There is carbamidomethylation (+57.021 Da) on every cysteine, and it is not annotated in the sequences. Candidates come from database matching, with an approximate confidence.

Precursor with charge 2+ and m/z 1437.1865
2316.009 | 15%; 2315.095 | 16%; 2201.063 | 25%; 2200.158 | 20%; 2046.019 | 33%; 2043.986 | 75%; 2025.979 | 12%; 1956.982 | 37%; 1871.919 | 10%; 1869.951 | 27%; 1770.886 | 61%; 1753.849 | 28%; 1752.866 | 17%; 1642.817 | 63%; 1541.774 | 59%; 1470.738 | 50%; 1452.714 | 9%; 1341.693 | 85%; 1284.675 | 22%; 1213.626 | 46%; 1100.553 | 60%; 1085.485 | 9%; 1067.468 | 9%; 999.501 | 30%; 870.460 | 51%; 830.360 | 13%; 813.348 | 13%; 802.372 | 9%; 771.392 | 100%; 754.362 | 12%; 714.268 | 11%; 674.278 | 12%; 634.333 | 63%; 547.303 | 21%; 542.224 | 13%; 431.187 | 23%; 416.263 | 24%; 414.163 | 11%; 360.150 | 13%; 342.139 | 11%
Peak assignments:
- y6, 771.392
- y12, 1341.693
- y19, 2043.986
- y5, 634.333
- y15, 1642.817
- y16, 1770.886
- y9, 1100.553
- y14, 1541.774
- y7, 870.460
- y13, 1470.738
- y10, 1213.626
- y18, 1956.982
- y8, 999.501
- y16-17, 1753.849
- y17, 1869.951
- y3, 416.263
- b5, 431.187
- y11, 1284.675
- y4, 547.303
- y16-18, 1752.866
- b6-17, 542.224
- b9-17, 813.348
- b4, 360.150
- b9, 830.360
- y19-18, 2025.979
- y6-17, 754.362
- b7, 674.278
- b8-17, 714.268
- b4-18, 342.139
- b5-17, 414.163
- b12-18, 1085.485
- a9, 802.372
- y13-18, 1452.714
Peptide: ASSNAQDGVSSVQTAEGALTEVHSMLQR
Match probability: 0.99
Elemental formula: C116H193N37O46S | Monoisotopic mass: 2872.3621 Da | Precursor mass error: -1.3 ppm | Intensity explained: 90% | Bonds covered: 20 of 27 | Precursor neutral mass: 2872.358 Da | Order not shown by the fragments: A1-N4, Q6-D7, G8-V9, L26-R28

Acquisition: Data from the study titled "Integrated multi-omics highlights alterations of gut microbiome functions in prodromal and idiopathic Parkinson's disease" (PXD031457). The sample: organism: human gut metagenome; material: feces. Peptides were produced with trypsin as the protease. The instrument in this experiment was Q Exactive HF.